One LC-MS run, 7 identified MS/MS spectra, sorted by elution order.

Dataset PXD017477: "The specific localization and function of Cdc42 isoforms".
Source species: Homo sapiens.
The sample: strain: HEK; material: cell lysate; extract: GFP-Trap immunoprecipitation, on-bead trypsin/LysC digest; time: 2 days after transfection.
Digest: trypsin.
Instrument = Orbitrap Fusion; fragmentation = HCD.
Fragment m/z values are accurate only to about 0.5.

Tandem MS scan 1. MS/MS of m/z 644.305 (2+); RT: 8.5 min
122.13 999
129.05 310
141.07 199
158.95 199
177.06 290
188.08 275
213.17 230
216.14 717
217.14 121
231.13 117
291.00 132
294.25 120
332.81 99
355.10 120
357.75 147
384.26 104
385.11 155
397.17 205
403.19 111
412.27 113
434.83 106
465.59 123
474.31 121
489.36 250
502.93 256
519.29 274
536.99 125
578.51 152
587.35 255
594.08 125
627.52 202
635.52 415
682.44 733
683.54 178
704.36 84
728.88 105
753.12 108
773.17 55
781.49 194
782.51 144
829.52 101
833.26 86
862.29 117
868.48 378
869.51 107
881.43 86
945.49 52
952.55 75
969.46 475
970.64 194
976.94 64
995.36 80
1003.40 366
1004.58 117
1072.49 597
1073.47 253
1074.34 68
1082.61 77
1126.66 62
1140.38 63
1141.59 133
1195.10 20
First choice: NTCTSVYTKDR [probable]
Protein: DNA-dependent protein kinase catalytic subunit (PRKDC, P78527)
Fragment annotation:
mz,ion
519.29,y4
682.44,y5
781.49,y6
868.48,y7
434.83,y7++
969.46,y8
1072.49,y9
536.99,y9++
587.35,y10++
216.14,b2
952.55,y8-NH3
403.19,b4-NH3
188.08,a2
635.52,p-H2O++
683.54,y5 M+1
869.51,y7 M+1
970.64,y8 M+1
1073.47,y9 M+1

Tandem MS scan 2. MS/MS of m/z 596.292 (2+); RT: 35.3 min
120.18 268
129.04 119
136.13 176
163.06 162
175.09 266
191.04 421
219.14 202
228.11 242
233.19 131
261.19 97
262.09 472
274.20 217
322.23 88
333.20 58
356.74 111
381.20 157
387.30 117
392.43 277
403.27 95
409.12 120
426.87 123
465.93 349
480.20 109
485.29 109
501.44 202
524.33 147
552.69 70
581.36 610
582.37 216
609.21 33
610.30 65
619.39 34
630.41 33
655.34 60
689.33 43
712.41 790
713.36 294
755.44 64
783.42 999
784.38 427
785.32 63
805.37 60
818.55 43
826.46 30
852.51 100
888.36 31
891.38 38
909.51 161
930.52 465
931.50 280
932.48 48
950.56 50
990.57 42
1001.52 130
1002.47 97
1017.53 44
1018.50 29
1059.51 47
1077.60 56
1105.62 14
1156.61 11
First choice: SCAFAMGHLVR [probable]
Protein: Proteasome adapter and scaffold protein ECM29 (ECPAS, Q5VYK3)
Fragment annotation:
mz,ion
175.09,y1
274.20,y2
387.30,y3
524.33,y4
581.36,y5
712.41,y6
356.74,y6++
783.42,y7
392.43,y7++
930.52,y8
465.93,y8++
1001.52,y9
501.44,y9++
552.69,y10++
191.04,b2
262.09,b3
409.12,b4
480.20,b5
805.37,b8
403.27,b8++
1017.53,b10
163.06,a2
381.20,a4
120.18,immonium F
582.37,y5 M+1
713.36,y6 M+1
784.38,y7 M+1
931.50,y8 M+1
1002.47,y9 M+1
1018.50,b10 M+1

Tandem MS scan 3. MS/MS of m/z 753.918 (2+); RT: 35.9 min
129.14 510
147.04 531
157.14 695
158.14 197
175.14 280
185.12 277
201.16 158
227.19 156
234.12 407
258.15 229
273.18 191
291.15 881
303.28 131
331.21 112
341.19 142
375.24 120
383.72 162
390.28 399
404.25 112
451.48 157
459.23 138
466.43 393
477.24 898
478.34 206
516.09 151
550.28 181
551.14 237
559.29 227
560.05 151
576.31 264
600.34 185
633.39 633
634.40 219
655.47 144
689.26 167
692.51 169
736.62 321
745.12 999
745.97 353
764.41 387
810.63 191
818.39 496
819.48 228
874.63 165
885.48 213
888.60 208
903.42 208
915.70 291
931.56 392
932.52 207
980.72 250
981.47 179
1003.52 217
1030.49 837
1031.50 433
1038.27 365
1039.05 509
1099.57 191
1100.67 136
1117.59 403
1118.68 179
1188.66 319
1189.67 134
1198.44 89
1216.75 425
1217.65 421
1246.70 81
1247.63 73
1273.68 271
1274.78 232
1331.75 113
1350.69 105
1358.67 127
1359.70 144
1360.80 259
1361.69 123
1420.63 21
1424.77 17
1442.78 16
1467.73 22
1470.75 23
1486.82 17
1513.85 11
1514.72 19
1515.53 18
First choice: RVFTEANLVSVGSK [secure]
PTMs: none | Calculated monoisotopic mass: 1505.8202 Da | Intensity explained: 58% | Backbone bonds with an ion: 10 of 13 | Protein: Midasin (MDN1, Q9NU22)
Fragment annotation:
mz,ion
147.04,y1
234.12,y2
291.15,y3
390.28,y4
477.24,y5
576.31,y6
689.26,y7
874.63,y9
1003.52,y10
1350.69,y13
633.39,b5
818.39,b7
931.56,b8
466.43,b8++
1030.49,b9
1117.59,b10
1216.75,b11
1273.68,b12
1360.80,b13
273.18,y3-H2O
459.23,y5-H2O
1099.57,b10-H2O
129.14,a1
375.24,a3
559.29,y6-NH3 or b10++
745.12,p-H2O++
478.34,y5 M+1
634.40,b5 M+1
819.48,b7 M+1
932.52,b8 M+1
1031.50,b9 M+1
1100.67,b10-H2O M+1
1118.68,b10 M+1
1274.78,b12 M+1
1361.69,b13 M+1

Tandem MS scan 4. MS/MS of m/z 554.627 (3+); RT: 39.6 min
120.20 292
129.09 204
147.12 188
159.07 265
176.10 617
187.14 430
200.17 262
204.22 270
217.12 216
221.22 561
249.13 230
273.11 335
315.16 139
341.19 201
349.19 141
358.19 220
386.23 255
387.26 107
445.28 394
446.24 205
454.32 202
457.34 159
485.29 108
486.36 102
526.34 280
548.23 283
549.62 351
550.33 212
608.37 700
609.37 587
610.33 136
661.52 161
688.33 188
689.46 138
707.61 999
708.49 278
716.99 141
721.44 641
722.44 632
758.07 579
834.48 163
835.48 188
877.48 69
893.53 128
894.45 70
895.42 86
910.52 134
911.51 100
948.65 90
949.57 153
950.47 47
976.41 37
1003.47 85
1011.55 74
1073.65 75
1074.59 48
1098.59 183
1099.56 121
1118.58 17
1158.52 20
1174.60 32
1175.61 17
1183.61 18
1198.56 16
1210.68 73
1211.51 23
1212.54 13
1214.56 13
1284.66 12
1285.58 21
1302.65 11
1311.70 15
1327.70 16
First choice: FTSEVPIRLDYHGK [secure]
PTMs: none | Calculated monoisotopic mass: 1660.8573 Da | Intensity explained: 33% | Backbone bonds with an ion: 7 of 13 | Protein: Autophagy-related protein 2 homolog B (ATG2B, Q96BY7)
Fragment annotation:
mz,ion
147.12,y1
204.22,y2
341.19,y3
1098.59,y9
549.62,y9++
707.61,y12++
758.07,y13++
249.13,b2
1158.52,b10
661.52,b11++
129.09,y1-H2O
187.14,y2-NH3
221.22,a2
120.20,immonium F
1099.56,y9 M+1

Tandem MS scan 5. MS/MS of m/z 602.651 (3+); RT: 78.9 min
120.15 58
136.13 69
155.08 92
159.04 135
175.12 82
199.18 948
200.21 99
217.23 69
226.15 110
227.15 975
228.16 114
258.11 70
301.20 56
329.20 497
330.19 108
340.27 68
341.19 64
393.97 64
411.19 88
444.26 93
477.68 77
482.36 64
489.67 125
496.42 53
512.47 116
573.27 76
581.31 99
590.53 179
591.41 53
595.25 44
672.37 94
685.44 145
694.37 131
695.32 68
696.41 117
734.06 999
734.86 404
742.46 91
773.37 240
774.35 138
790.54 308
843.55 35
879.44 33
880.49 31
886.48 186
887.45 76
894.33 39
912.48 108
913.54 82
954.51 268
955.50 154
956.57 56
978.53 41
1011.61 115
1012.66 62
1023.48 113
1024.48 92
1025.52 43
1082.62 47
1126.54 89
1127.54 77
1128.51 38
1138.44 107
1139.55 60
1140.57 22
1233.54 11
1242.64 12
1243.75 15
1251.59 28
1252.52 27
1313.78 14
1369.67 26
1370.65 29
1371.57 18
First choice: LLLPGWCHLTVEDGPR [probable]
Protein: Neurochondrin (NCDN, Q9UBB6)
Fragment annotation:
mz,ion
175.12,y1
329.20,y3
444.26,y4
573.27,y5
672.37,y6
773.37,y7
886.48,y8
1023.48,y9
512.47,y9++
1126.54,y10
1369.67,y12
685.44,y12++
734.06,y13++
489.67,y13+++
790.54,y14++
227.15,b2
340.27,b3
1233.54,b11
199.18,a2
159.04,immonium W
774.35,y7 M+1
887.45,y8 M+1
1024.48,y9 M+1
1127.54,y10 M+1

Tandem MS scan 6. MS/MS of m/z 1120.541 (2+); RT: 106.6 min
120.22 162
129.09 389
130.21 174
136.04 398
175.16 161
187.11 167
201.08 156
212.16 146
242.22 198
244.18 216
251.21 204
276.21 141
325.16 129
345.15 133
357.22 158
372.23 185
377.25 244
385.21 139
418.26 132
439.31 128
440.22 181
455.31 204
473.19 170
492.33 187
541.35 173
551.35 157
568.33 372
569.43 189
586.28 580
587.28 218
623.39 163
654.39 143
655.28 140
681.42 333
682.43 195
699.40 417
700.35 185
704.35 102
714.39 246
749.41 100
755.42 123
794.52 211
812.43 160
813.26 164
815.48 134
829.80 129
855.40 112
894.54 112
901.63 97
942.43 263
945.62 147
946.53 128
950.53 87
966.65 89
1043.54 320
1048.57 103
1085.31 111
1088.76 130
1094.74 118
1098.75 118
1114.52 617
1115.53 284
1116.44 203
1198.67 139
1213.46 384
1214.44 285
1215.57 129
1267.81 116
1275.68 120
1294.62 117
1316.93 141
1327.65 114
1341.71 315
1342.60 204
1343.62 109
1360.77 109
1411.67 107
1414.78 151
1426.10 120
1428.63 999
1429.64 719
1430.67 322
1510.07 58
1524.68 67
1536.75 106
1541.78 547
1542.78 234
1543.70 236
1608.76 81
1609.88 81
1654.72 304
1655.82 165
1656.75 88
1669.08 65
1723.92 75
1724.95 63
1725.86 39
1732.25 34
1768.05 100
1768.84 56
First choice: AGDQTLLISQVATSTMMDVCR [probable]
Protein: TELO2-interacting protein 1 homolog (TTI1, O43156)
Fragment annotation:
mz,ion
175.16,y1
377.25,y3
492.33,y4
623.39,y5
855.40,y7
942.43,y8
1043.54,y9
1114.52,y10
1213.46,y11
1341.71,y12
1428.63,y13
1541.78,y14
1654.72,y15
1768.05,y16
1085.31,y20++
129.09,b2
244.18,b3
372.23,b4
473.19,b5
586.28,b6
699.40,b7
812.43,b8
1411.67,y13-NH3
1524.68,y14-NH3
455.31,b5-H2O
568.33,b6-H2O
681.42,b7-H2O
794.52,b8-H2O
587.28,b6 M+1
700.35,b7 M+1
1115.53,y10 M+1
1214.44,y11 M+1
1342.60,y12 M+1
1429.64,y13 M+1
1542.78,y14 M+1
1655.82,y15 M+1

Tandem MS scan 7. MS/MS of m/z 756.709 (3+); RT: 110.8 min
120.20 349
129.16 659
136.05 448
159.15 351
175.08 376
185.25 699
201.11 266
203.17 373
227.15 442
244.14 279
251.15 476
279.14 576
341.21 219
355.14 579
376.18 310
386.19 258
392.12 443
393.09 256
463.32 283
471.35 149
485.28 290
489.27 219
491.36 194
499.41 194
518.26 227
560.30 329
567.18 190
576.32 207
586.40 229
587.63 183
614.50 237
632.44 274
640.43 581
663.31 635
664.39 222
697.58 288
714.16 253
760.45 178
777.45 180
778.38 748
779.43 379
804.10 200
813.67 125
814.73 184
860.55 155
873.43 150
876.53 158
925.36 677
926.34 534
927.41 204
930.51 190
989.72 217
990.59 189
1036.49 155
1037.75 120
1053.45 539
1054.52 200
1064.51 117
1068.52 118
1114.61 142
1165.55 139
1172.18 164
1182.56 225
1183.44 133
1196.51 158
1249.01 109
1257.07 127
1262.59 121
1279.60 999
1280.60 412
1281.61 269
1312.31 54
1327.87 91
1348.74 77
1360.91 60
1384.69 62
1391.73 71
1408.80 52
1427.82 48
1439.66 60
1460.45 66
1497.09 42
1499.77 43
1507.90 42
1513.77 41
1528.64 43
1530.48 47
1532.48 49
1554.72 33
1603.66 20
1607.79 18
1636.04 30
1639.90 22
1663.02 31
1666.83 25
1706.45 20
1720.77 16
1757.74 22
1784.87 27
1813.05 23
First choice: FMLVLASNLPEQFDCAINSR [probable]
Protein: ATPase family AAA domain-containing protein 3B (ATAD3B, Q5T9A4)
Fragment annotation:
mz,ion
175.08,y1
376.18,y3
489.27,y4
560.30,y5
663.31,y6
778.38,y7
925.36,y8
1053.45,y9
1182.56,y10
1279.60,y11
640.43,y11++
279.14,b2
392.12,b3
491.36,b4
876.53,b8
244.14,y2-H2O
471.35,y4-H2O
1036.49,y9-NH3
586.40,b5-H2O
251.15,a2
576.32,a5
463.32,y8++ or a4
120.20,immonium F
664.39,y6 M+1
779.43,y7 M+1
1054.52,y9 M+1
1183.44,y10 M+1
1280.60,y11 M+1